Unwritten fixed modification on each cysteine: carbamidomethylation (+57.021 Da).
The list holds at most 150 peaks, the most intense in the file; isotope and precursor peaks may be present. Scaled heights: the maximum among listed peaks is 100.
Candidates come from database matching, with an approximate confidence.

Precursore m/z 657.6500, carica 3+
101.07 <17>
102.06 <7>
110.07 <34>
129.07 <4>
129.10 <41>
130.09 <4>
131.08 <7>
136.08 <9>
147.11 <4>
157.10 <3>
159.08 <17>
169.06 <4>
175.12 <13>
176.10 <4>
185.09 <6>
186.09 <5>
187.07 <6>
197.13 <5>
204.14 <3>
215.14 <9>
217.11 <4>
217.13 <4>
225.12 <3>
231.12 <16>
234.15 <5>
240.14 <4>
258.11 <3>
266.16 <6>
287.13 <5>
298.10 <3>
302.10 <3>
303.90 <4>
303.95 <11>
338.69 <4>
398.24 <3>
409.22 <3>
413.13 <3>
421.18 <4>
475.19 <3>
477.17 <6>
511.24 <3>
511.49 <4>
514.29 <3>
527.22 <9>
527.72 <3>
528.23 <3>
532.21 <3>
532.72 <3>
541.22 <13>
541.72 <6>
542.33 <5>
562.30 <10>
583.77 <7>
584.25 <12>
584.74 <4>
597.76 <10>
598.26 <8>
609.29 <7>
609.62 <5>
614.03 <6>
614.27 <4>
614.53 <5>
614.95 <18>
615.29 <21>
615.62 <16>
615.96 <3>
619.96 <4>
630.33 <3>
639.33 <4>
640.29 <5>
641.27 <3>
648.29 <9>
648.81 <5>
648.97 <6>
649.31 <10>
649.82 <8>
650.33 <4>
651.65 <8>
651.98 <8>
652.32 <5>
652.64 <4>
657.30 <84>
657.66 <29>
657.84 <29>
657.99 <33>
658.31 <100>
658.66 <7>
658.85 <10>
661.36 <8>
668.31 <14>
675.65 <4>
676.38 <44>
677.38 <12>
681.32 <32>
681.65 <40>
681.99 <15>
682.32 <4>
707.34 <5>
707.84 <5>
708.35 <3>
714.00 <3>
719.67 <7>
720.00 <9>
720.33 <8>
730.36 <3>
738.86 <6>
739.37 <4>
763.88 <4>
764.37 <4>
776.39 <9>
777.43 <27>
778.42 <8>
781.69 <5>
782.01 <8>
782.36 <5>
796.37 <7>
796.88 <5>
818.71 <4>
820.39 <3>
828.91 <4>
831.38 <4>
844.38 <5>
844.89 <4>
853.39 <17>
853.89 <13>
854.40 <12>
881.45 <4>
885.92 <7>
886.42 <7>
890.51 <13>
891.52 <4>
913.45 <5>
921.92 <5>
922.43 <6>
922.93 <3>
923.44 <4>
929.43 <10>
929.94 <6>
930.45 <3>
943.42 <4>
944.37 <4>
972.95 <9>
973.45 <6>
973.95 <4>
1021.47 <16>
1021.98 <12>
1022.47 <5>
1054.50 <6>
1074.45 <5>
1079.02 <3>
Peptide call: KHNN[+0.9840]CMASHLTPAVYAR
Assignment confidence: probable, 90%
Runners-up: KHN[+0.9840]NCMASHLTPAVYAR (outside chance, 5%)
Modified residues: deamidation on N4; Error: +1.6 ppm; Explained intensity: 27%; Backbone bonds with an ion: 10 of 16; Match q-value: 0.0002; Protein: Creatine kinase U-type, mitochondrial (Ckmt1, P30275); Location: 59-75; Residues the ladder does not order: C5-S8, P12-V14, Y15-A16
Fragment ions for the first candidate: imm(H) = 110.07, imm(Y) = 136.08, y1 = 175.12, b2 = 266.16, y6²⁺ = 338.69, y3 = 409.22, b9-H2O²⁺ = 532.21, b9-H2O²⁺ M+1 = 532.72, b9²⁺ = 541.22, b9²⁺ M+1 = 541.72, y5-NH3 = 562.30, b10²⁺ = 597.76, b10²⁺ M+1 = 598.26, y16³⁺ = 614.95, y16³⁺ M+1 = 615.29, y16³⁺ M+2 = 615.62, y16³⁺ M+3 = 615.96, y12-NH3²⁺ = 650.33, p-H2O³⁺ = 651.65, p-H2O³⁺ M+1 = 651.98, y6 = 676.38, y6 M+1 = 677.38, y13²⁺ = 738.86, y7 = 777.43, y14²⁺ = 796.37, y14²⁺ M+1 = 796.88, y15-H2O²⁺ = 844.38, y15²⁺ = 853.39, y15²⁺ M+1 = 853.89, y8 = 890.51, y8 M+1 = 891.52, y16²⁺ = 921.92, y16²⁺ M+1 = 922.43, y16²⁺ M+2 = 922.93, b8 = 944.37

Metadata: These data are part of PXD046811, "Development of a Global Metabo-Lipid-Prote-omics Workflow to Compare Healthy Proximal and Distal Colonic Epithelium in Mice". Source species: Mus musculus. Sample details: genotype: wild type; health: healthy. Cleaved with trypsin. The measurements used Q Exactive HF-X as the mass spectrometer and HCD for fragmentation.